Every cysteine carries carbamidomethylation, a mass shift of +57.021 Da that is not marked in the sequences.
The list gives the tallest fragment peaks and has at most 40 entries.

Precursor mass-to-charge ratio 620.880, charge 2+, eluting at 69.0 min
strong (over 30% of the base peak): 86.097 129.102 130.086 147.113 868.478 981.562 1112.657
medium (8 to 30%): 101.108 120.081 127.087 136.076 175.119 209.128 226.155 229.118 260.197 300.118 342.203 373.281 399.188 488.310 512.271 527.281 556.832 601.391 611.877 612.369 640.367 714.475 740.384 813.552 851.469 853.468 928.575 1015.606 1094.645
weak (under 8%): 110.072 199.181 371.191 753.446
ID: KPSDVIIDLIK - 99%
Modifications: none | Elemental formula: C57H101N13O17 | Calculated monoisotopic mass: 1239.7438 Da | Matched intensity: 85% | Backbone bonds with an ion: 10 of 10 | From protein: Inverted formin-2 (DPMN_113086, A0A9D4QQH9) | Observed mass: 1239.745 Da | Residues the ladder does not order: none
Identified fragments:
86.097  imm(L/I)
129.102  y1-H2O
147.113  y1
1112.657  y10
868.478  b8
130.086  y1-NH3
981.562  b9
1015.606  y9
226.155  b2
260.197  y2
612.369  precursor-NH3^2
640.367  b6
373.281  y3
399.188  int PSDV
512.271  int PSDVI
714.475  y6
556.832  y10^2
300.118  int PSD
611.877  precursor-H2O^2
601.391  y5
101.108  a1
1094.645  b10
928.575  y8
488.310  y4
813.552  y7
229.118  int ID
527.281  b5
209.128  b2-NH3
342.203  int IID
753.446  b7

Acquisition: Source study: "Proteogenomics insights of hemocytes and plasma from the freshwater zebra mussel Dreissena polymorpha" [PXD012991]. The sample was taken from Dreissena polymorpha. Proteolysis was carried out with trypsin. Data acquired on Q Exactive.